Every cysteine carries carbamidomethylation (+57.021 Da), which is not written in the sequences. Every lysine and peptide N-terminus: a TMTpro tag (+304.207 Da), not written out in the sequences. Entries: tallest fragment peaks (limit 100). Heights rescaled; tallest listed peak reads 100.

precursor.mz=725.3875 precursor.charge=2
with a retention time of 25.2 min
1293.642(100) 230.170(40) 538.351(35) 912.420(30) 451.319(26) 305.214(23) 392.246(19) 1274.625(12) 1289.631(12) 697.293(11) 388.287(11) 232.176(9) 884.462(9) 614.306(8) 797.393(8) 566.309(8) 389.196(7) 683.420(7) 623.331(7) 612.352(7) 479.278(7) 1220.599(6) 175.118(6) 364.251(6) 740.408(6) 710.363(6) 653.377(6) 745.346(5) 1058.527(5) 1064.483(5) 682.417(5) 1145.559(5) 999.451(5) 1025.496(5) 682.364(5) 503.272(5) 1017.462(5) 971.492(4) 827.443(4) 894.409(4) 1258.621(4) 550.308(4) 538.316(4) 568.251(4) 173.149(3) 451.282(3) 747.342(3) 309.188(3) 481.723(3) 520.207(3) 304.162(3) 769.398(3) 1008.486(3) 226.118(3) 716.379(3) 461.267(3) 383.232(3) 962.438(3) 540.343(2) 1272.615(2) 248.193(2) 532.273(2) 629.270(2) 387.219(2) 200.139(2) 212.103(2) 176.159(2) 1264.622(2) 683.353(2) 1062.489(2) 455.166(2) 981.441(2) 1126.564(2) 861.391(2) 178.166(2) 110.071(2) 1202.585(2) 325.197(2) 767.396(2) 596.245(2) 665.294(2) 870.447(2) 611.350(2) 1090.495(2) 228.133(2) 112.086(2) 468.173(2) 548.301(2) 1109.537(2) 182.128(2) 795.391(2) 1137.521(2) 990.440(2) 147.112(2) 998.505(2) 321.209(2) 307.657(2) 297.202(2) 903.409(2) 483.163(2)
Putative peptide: SSSGSSDSK (high)
Modified residues: only the fixed ones
Calculated monoisotopic mass: 1448.7604 Da
Precursor error: +0.0 ppm
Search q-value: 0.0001
Measured neutral mass: 1448.760 Da
Peak identities:
- 305.21: intact tag
- 364.25: a1
- 392.25: b1
- 451.28: a2
- 451.32: y1
- 461.27: b2-H2O
- 479.28: b2
- 538.32: a3
- 538.35: y2
- 548.30: b3-H2O
- 566.31: b3
- 623.33: b4
- 653.38: y3
- 682.36: a5
- 710.36: b5
- 716.38: parent-H2O^2
- 740.41: y4
- 769.40: a6
- 797.39: b6
- 827.44: y5
- 884.46: y6
- 894.41: b7-H2O
- 912.42: b7
- 971.49: y7
- 981.44: b8-H2O
- 999.45: b8
- 1058.53: y8

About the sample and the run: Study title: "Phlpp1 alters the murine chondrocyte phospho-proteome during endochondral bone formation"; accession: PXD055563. Sample: Mus musculus. Recorded for this sample: material: chondrocytes; extract: total protein (unenriched); fraction: 11. Proteins were proteolysed with trypsin. The experiment used Orbitrap Fusion Lumos as its mass spectrometer.